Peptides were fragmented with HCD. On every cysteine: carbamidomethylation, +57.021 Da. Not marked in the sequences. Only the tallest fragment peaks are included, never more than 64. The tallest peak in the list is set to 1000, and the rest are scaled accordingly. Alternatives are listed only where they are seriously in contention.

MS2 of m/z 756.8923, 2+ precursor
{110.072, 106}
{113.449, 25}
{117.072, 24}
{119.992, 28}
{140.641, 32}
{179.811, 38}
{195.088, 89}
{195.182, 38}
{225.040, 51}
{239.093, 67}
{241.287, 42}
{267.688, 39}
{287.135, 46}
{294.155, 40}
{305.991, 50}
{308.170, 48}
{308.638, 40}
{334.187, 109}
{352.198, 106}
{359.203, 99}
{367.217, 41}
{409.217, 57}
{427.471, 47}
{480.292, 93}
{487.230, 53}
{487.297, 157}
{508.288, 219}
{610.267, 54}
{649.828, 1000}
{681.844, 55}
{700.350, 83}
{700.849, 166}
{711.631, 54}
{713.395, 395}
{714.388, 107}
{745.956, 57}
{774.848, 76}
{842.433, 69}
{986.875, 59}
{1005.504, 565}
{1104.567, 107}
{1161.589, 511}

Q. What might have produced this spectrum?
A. ITHGVYEPEKPSR
Certainty: 0.99

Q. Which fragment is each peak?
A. 110.072 = imm. H, 195.088 = internal-HG, 294.155 = internal-HGV, 334.187 = b3-H2O, 352.198 = b3, 359.203 = y3, 409.217 = b4, 480.292 = a5, 487.297 = y4, 508.288 = b5, 649.828 = y11^2+, 700.350 = y12^2+, 713.395 = y6, 842.433 = y7, 1005.504 = y8, 1104.567 = y9, 1161.589 = y10

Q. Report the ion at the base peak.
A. For m/z 649.828, the assignment is y11^2+: the last 11 residues (HGVYEPEKPSR), charge 2+.

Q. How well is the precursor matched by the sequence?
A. The error is -2.1 ppm, given a calculated m/z of 756.8939.

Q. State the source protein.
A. Fanconi anemia group M protein (FANCM, Q8IYD8), residues 642 to 654.

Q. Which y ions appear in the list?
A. y3, y4, y6, y7, y8, y9, y10, y11 and y12.